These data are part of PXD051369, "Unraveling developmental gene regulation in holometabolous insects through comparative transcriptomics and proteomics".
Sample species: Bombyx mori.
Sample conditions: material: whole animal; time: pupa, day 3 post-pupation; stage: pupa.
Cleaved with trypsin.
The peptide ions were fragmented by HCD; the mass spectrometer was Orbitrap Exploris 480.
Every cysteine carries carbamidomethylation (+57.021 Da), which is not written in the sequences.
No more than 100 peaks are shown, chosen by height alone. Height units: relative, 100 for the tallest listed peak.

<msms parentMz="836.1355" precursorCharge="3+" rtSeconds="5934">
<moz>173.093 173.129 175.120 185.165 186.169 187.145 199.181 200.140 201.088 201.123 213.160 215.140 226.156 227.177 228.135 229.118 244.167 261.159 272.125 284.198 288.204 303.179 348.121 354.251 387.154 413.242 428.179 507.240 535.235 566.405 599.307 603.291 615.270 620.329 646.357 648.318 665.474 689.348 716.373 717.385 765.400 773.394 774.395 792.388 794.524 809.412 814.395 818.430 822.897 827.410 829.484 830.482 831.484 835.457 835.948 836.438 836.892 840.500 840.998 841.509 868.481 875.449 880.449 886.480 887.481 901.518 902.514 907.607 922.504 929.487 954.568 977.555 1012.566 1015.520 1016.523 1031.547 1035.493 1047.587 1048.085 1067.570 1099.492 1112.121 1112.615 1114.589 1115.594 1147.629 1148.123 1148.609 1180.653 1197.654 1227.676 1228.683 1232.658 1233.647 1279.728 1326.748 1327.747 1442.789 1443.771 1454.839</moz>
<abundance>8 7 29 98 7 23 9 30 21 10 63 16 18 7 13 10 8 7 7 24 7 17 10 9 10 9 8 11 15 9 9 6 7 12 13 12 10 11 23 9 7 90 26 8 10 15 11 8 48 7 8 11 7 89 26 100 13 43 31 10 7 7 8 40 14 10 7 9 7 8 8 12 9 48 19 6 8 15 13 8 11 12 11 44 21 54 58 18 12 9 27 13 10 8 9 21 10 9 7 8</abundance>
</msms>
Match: IVAEADIDPKKVIVEIGGQVEQR, probability 99%
Modifications: none; Chemical formula: C110H188N30O36; Calculated monoisotopic mass: 2505.3803 Da; Mass error: +1.8 ppm; Explained intensity: 60%; Bond coverage: 15 of 22; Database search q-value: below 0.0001; Order taken from the database: I1-V2, A5-D6, I7-D8, P9-K10, G18-E21
Peak labels: 173.093 -> AE-CO internal | 175.120 -> y_1 | 185.165 -> a_2 | 186.169 -> a_2 M+1 | 200.140 -> QV-CO internal | 201.088 -> AE internal | 201.123 -> DI-CO internal | 213.160 -> b_2 | 226.156 -> PK internal | 228.135 -> QV internal | 229.118 -> DI internal | 272.125 -> AEA internal | 284.198 -> b_3 | 303.179 -> y_2 | 354.251 -> PKK internal | 387.154 -> AEAD internal | 413.242 -> b_4 | 566.405 -> PKKVI internal | 599.307 -> b_6 | 665.474 -> PKKVIV internal | 716.373 -> y_6 | 773.394 -> y_7 | 774.395 -> y_7 M+1 | 809.412 -> b_8-H2O | 827.410 -> b_8 | 840.500 -> y_15^2 | 840.998 -> y_15^2 M+1 | 886.480 -> y_8 | 887.481 -> y_8 M+1 | 954.568 -> y_17^2 | 1015.520 -> y_9 | 1016.523 -> y_9 M+1 | 1047.587 -> y_19^2 | 1048.085 -> y_19^2 M+1 | 1112.121 -> y_20^2 | 1112.615 -> y_20^2 M+1 | 1114.589 -> y_10 | 1115.594 -> y_10 M+1 | 1147.629 -> y_21^2 | 1148.123 -> y_21^2 M+1 | 1180.653 -> b_11 | 1227.676 -> y_11 | 1228.683 -> y_11 M+1 | 1279.728 -> b_12 | 1326.748 -> y_12 | 1327.747 -> y_12 M+1 | 1454.839 -> y_13